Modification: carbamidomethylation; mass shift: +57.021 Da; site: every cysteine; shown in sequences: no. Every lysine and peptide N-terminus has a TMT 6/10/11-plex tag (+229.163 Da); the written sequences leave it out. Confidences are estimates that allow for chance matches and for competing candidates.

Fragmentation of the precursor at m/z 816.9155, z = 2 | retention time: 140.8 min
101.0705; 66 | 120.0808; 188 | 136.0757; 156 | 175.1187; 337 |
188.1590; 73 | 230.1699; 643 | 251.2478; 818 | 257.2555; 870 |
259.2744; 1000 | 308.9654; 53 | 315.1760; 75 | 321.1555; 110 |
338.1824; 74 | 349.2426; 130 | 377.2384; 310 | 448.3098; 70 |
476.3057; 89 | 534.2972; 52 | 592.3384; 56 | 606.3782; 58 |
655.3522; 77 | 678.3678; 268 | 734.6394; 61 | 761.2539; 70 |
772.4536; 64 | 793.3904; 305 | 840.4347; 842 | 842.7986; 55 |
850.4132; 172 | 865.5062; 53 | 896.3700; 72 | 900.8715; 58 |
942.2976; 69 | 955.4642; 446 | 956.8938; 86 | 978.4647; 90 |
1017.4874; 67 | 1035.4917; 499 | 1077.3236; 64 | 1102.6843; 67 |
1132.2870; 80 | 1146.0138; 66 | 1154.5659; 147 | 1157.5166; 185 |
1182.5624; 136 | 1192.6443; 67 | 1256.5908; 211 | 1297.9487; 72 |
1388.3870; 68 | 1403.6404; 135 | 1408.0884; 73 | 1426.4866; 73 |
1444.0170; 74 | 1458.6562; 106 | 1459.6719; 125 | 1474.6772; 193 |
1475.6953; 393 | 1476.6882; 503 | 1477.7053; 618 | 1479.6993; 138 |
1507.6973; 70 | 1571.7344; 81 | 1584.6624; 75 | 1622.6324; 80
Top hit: FVSDDGQGFIYR
Confidence: 99%
Calculated mass: 1631.8147 Da; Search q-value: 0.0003; Protein match: Sulfotransferase domain-containing protein (MGAL_10B054533, A0A8B6GPR0); Residues: 253-264; Observed mass: 1631.816 Da; Order not fixed by the main ion series: S3-D4
Peaks accounted for:
imm(Q) 101.07
imm(F) 120.08
imm(Y) 136.08
y1 175.12
cleaved tag 230.17
y2-17 321.16
y2 338.18
a1 349.24
b1 377.24
a2 448.31
b2 476.31
y5 655.35
b4 678.37
b5 793.39
y7 840.43
b6 850.41
y8 955.46
b7 978.46
b8-18 1017.49
b8 1035.49
a9 1154.57
y10 1157.52
b9 1182.56
y11 1256.59

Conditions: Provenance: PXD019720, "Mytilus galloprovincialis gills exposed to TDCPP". This one is from Mytilus galloprovincialis. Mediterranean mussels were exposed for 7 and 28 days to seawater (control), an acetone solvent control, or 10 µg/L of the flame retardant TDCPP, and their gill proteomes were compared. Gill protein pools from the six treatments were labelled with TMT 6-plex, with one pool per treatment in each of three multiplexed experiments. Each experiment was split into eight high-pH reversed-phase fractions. Sample details: run type: fraction series; material: gills; mixed conditions: control, solvent control (acetone) and TDCPP 10 µg/L at 7 and 28 days; extract: high pH reversed-phase peptide fraction; fraction: fraction 4. The proteins were cleaved with trypsin. MS/MS acquired on LTQ Orbitrap Elite.